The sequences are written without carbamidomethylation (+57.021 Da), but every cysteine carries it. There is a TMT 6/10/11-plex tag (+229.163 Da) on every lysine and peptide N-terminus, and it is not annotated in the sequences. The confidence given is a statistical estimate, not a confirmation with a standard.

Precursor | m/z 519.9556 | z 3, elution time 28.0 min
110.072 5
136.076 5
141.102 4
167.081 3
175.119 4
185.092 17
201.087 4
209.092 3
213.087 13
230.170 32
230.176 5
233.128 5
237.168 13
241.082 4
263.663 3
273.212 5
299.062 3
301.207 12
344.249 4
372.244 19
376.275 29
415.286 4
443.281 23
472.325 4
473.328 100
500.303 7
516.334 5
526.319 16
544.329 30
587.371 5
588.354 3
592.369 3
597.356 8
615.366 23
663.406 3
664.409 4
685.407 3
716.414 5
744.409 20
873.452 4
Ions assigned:
m/z 185.092: int. PD-CO
m/z 201.087: int. AE
m/z 213.087: int. PD
m/z 230.170: intact tag
m/z 237.168: y2^2+
m/z 273.212: a1
m/z 301.207: b1
m/z 344.249: a2
m/z 372.244: b2
m/z 376.275: y1
m/z 415.286: a3
m/z 443.281: b3
m/z 473.328: y2
m/z 516.334: a4
m/z 526.319: b4-H2O
m/z 544.329: b4
m/z 587.371: a5
m/z 588.354: y3
m/z 597.356: b5-H2O
m/z 615.366: b5
m/z 685.407: y4
m/z 716.414: a6
m/z 744.409: b6
m/z 873.452: b7
Best match: AAATAEEPDPK
Probability: 0.99
Precursor error: -0.1 ppm | Intensity explained: 86% | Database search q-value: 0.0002 | Measured neutral mass: 1556.845 Da | Residues whose order the peaks leave open: none

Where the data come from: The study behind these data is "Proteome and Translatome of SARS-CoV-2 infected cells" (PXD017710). Derived from Homo sapiens. Sample conditions: run type: fraction series; material: cells; fraction: 2. enzyme=trypsin. Precursors were fragmented using HCD; instrument: Q Exactive HF.